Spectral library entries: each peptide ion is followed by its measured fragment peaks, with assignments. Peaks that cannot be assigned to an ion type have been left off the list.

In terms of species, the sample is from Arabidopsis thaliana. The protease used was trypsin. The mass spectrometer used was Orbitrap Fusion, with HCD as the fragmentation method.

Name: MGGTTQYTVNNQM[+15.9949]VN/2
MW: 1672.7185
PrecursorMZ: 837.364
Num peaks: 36
101.0706 27 imm(Q)
133.0599 85 y1
136.0755 21 imm(Y)
189.0684 36 b2
198.0867 20 int GGT-H2O
215.1017 36 y2-NH3
216.0959 16 int GGT
232.1278 96 y2
246.0911 27 b3
315.1665 20 y3-CH4SO
319.1403 27 a4
329.1247 43 b4-H2O
347.1350 46 b4
357.1512 70 int NNQ
361.1532 22 y3-H2O
375.1657 26 int QM[+15.9949]V
379.1638 71 y3
390.1448 35 int NQM[+15.9949]
393.1759 24 int TQY
429.2070 23 int TVNN
430.1732 66 b5-H2O
489.2082 61 y4-H2O
504.1852 100 int NNQM[+15.9949]
507.2242 17 y4
557.2659 45 y5-CH4SO
558.2294 62 b6-H2O
576.2437 68 b6
721.2992 54 b7-H2O
735.3063 31 y6
739.3036 73 b7
822.3408 67 b8-H2O
840.3569 29 b8
921.4045 69 b9-H2O
939.4125 29 b9
1053.4474 29 b10
1149.4795 19 b11-H2O
ID confidence: 0.99

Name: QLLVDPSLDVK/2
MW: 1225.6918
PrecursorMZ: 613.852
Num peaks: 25
86.0960 29 imm(L/I)
129.1019 15 y1-H2O
130.0862 6 y1-NH3
147.1123 10 y1
201.1238 6 int SL
214.1551 27 a2
224.1387 14 b2-H2O
225.1229 9 b2-NH3
242.1498 16 b2
246.1811 15 y2
312.1557 6 int VDP
337.2241 6 b3-H2O
338.2073 17 b3-NH3
355.2343 11 b3
361.2081 10 y3
413.2040 24 int DPSL
512.2697 8 int PSLDV
551.3200 21 b5-H2O
561.3213 7 y5
604.8484 20 precursor-H2O^2+
658.3780 100 y6
773.4074 38 y7
872.4786 22 y8
963.5112 13 b9-H2O
985.5624 32 y9
ID confidence: 0.99

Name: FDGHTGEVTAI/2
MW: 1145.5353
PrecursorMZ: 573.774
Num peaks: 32
84.0450 6 imm(E-H2O)
86.0974 100 imm(L/I)
102.0558 9 imm(E)
110.0719 7 imm(H)
120.0823 36 imm(F)
132.1036 68 y1
145.0991 19 int TA-CO
159.0783 6 int TG
173.0945 29 int TA
203.1420 57 y2
235.1103 6 a2
263.1061 6 b2
296.1402 5 int GHT
304.1896 7 y3
372.6582 10 b7^2+
429.1910 8 a4
457.1902 13 b4
463.7111 24 b9-H2O^2+
472.7177 12 b9^2+
499.2252 5 b10-H2O^2+
558.2389 16 b5
597.2454 16 b6-H2O
615.2604 8 b6
716.3112 10 a7
726.2933 14 b7-H2O
744.3076 53 b7
825.3615 11 b8-H2O
843.3799 43 b8
926.4165 56 b9-H2O
944.4279 23 b9
997.4549 13 b10-H2O
1015.4604 19 b10
ID confidence: 0.99

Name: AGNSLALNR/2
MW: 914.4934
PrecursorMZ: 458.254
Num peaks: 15
86.0960 62 imm(L/I)
87.0551 27 imm(N)
101.0706 8 a2
129.0658 8 b2
175.1191 20 y1
183.1131 9 int SL-H2O
201.1226 11 int SL
243.1089 10 b3
289.1603 15 y2
312.1268 12 b4-H2O
402.2462 35 y3
473.2836 100 y4
586.3666 45 y5
655.3877 13 y6-H2O
673.3986 31 y6
ID confidence: 0.99